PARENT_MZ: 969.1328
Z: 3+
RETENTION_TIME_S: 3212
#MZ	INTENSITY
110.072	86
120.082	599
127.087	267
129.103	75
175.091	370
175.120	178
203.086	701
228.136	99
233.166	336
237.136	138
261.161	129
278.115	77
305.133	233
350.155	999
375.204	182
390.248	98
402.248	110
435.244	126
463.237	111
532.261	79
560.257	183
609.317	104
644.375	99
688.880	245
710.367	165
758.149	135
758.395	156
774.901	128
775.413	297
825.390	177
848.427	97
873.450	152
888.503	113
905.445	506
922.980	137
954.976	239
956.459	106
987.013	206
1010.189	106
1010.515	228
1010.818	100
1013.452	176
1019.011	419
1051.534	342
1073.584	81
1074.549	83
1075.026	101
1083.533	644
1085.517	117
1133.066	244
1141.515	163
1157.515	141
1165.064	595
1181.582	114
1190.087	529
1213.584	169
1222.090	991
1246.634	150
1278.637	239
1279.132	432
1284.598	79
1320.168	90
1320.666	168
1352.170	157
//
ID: AMFINYEQVNM(+15.99)GDRFGQIMIENLR, 99%
Chemical formula: C126H197N35O38S3 | Calculated mass: 2904.3721 Da | Precursor error: +1.5 ppm | Matched intensity: 80% | Backbone bonds with an ion: 17 of 23 | Protein match: Leucine carboxyl methyltransferase 1 (LCMT1, Q9UIC8) | Residues: 223-246 | Precursor neutral mass: 2904.377 Da | Residues whose order the peaks leave open: A1-M2, G12-D13, R14-F15, G16-Q17, I20-E21, N22-L23
Identified fragments: immonium F (120.08), a2 (175.09), y1 (175.12), b2 (203.09), int IN (228.14), int FI-CO (233.17), int FI (261.16), int NY (278.12), b3 (350.16), int FIN (375.20), y3 (402.25), a4 (435.24), b4 (463.24), b5-NH3 (560.26), y5 (644.38), y11++ (688.88), y6-NH3 (758.40), y13++ (774.90), y6 (775.41), y14++ (848.43), y15-CH4SO++ (873.45), y7 (888.50), y15++ (905.45), y16-CH4SO++ (922.98), y16++ (954.98), y17-CH4SO++ (987.01), y17++ (1019.01), y18-CH4SO++ (1051.53), y9 (1073.58), y18-NH3++ (1075.03), y18++ (1083.53), y19-CH4SO++ (1133.07), y19++ (1165.06), y20-CH4SO++ (1190.09), y20-NH3++ (1213.58), y20++ (1222.09), y21-CH4SO++ (1246.63), y21++ (1278.64), y21++ 13C (1279.13), y22-CH4SO++ (1320.17), y22-CH4SO++ 13C (1320.67), y22++ (1352.17)

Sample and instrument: Sample organism: Homo sapiens. The proteins underwent trypsin digestion. These are HCD spectra.